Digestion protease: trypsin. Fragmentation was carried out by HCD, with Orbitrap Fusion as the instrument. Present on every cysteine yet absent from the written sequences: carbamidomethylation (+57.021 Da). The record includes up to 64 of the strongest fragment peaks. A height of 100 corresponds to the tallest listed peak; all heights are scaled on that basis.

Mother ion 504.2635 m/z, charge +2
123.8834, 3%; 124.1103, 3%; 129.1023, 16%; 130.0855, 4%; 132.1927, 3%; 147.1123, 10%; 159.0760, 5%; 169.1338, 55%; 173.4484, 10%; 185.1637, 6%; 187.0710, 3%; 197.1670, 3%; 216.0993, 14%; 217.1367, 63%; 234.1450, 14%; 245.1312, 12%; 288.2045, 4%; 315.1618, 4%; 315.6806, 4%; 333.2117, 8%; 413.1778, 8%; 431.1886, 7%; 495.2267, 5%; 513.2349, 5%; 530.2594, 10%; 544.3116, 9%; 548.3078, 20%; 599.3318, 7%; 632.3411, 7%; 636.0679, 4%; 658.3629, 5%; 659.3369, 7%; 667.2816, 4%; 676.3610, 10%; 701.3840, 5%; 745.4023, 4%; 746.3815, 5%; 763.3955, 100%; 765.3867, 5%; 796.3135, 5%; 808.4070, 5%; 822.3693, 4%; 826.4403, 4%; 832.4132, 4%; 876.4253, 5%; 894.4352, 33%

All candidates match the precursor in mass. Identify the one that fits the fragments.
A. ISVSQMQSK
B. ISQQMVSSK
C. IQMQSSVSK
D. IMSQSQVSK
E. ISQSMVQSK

D. The counts of b and y ions that match are 3 for A, 3 for B, 4 for C, 8 for D and 3 for E.

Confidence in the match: near certain
Fragment annotation: 763.40 = y7, 217.14 = a2, 894.44 = y8, 548.31 = y5, 129.10 = y1-H2O, 216.10 = internal SQ, 234.15 = y2, 245.13 = b2, 147.11 = y1, 676.36 = y6, 333.21 = y3, 431.19 = internal SQSQ, 659.34 = y6-NH3, 876.43 = y8-H2O, 130.09 = y1-NH3